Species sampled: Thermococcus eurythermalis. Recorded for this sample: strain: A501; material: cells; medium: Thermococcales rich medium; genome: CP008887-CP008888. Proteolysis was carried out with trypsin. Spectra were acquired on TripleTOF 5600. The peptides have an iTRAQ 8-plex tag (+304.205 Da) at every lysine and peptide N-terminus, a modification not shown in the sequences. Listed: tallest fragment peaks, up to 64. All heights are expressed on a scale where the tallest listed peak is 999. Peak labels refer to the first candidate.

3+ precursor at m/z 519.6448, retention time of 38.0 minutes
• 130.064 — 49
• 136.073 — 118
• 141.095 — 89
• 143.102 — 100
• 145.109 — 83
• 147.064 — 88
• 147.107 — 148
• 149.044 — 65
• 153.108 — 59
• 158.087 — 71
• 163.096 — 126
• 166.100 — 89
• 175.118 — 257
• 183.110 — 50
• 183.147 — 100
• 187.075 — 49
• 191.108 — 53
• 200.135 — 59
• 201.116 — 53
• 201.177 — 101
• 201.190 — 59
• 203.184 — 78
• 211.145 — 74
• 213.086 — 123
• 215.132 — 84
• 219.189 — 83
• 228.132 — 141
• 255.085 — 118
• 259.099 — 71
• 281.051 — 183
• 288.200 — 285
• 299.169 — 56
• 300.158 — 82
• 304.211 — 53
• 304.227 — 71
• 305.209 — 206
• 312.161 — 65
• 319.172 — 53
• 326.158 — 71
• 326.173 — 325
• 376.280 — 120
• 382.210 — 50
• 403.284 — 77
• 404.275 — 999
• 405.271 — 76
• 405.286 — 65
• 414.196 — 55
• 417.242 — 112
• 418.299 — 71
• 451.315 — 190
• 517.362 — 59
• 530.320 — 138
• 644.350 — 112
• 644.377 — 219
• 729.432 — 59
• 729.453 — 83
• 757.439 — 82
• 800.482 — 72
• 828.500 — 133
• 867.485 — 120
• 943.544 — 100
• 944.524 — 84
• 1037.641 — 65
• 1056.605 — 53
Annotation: y1 +R (175.118), y2 +L (288.200), y3 +E (417.242), y4 +I (530.320), y5 +N (644.377), y7 +AL (828.500), y9 +LD (1056.605), b1 +V (404.275), b4 +PLD (729.453), b5 +A (800.482), a1 (376.280), int. ALN (299.169), int. PLD (326.173), int. DALN (414.196)
Proposed peptide: VPLDALNIELR [confident, 99%]
Elemental formula: C63[13C]7H121N18[15N]O20
Mass error: -7.4 ppm
Protein match: Uncharacterized protein (TEU_00470, A0A097QR20)
Position in protein: 121-131
Protein's organism: Thermococcus eurythermalis
Order taken from the database: L3-D4